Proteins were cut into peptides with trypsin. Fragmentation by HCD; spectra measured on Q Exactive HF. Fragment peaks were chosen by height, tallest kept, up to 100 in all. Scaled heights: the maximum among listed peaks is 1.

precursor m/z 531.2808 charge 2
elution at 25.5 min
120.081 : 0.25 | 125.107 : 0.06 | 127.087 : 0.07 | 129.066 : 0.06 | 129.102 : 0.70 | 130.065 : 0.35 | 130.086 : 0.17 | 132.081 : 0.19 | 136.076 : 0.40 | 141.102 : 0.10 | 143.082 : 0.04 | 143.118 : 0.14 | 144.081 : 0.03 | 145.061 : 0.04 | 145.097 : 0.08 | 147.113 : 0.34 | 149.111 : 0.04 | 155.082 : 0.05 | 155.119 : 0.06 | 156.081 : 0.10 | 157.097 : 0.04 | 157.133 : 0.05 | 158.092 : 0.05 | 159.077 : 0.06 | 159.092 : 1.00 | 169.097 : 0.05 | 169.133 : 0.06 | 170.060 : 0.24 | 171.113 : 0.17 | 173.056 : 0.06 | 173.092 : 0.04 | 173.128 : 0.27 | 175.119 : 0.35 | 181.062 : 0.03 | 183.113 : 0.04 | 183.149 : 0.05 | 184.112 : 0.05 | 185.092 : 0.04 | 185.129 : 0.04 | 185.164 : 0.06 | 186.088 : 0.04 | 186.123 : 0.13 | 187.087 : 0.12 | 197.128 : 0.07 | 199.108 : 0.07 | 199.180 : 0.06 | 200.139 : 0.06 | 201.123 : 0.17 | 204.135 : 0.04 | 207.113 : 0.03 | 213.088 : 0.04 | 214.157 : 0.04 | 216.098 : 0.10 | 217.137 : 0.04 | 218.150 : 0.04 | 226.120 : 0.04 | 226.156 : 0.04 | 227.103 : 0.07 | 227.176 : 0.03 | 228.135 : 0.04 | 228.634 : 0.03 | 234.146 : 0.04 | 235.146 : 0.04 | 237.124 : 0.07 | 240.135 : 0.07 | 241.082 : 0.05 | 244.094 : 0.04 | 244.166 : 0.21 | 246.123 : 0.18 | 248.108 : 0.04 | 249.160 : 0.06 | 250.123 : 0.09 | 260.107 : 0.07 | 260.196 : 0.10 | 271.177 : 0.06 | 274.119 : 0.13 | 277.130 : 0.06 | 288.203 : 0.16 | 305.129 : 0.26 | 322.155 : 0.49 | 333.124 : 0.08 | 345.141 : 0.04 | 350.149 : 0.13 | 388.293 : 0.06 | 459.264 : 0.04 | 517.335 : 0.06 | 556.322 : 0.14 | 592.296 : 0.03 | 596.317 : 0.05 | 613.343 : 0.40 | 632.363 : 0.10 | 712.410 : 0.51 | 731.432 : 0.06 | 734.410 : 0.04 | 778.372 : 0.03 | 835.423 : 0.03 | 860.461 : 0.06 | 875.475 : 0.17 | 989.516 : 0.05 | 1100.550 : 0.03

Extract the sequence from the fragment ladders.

In neutral form, the 2+ precursor at m/z 531.2808 has a mass of 1060.547 Da.

y ions: C-terminus first, starting mass water plus a proton (19.018):
y1 175.119: +156.101 = R
y 459.264: +284.145 = a gap consistent with F + H, or Q + R
y 556.322: +97.058 = P
y 613.343: +57.021 = G
y 712.410: +99.067 = V
y 875.475: +163.065 = Y
MH+ minus the last y ion: 186.08 = W

Result: WYVGP[284.145 Da]R, incomplete where a mass is shown.

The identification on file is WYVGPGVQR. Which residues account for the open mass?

The gap of 284.145 is GVQ, calculated 284.148.
The peptide's calculated mass is 1060.545 Da.

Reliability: 0.99
Fragment assignments:
ion	m/z
Imm-Y	136.076
y1-NH3+	158.092
Imm-W	159.092
y1+	175.119
a2+	322.155
b2+	350.149
y4+	459.264
y5+	556.322
y6-NH3+	596.317
y6+	613.343
y7+	712.410
y8+	875.475
Probably mixed in: LSWSQEEVDEKLK (3+, m/z 530.94): y1+ 147.113, b2+ 201.123, y2+ 260.196, y3+ 388.293, y4+ 517.335, y5+ 632.363, y6+ 731.432, y8+ 989.516